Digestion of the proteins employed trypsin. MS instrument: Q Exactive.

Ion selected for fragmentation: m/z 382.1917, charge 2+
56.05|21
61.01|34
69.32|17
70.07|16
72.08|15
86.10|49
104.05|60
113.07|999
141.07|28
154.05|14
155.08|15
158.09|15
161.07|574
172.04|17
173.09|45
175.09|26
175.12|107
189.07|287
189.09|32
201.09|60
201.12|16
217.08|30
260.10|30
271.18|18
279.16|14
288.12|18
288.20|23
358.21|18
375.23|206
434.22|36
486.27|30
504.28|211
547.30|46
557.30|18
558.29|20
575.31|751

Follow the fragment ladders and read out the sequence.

The 2+ precursor at m/z 382.1917 corresponds to a neutral mass of 762.369 Da.

y ions read from the C-terminal end; the starting point is water plus a proton (19.018):
y1 175.12: +156.10 = R
y2 288.20: +113.08 = L/I
y3 375.23: +87.03 = S
y4 504.28: +129.05 = E
y5 575.31: +71.03 = A
Gap between the last y ion and the whole peptide (MH+): 188.07 = a gap consistent with G + M, or S + T

From a start of one proton (1.007), the b ions read from the N-terminal end:
b2 189.07: +188.06 = a gap consistent with G + M, or S + T
b3 260.10: +71.03 = A

Sequence with mass gaps: [188.06 Da]AESLR. Any L could be I.

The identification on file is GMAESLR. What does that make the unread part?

188.06 = GM (calculated 188.062)
Peptide mass: 762.369 Da (calculated).

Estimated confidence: 99%
Peak identities: Imm-L/I = 86.10, Imm-M = 104.05, y1-NH3 = 158.09, a2 = 161.07, internal-AE-CO = 173.09, y1 = 175.12, b2 = 189.07, internal-ES-CO = 189.09, internal-AE = 201.09, internal-SL = 201.12, internal-ES = 217.08, b3 = 260.10, y2-NH3 = 271.18, y5-H2O++ = 279.16, internal-AES = 288.12, y2 = 288.20, y3-NH3 = 358.21, y3 = 375.23, y4-H2O = 486.27, y4 = 504.28, y5-H2O = 557.30, y5-NH3 = 558.29, y5 = 575.31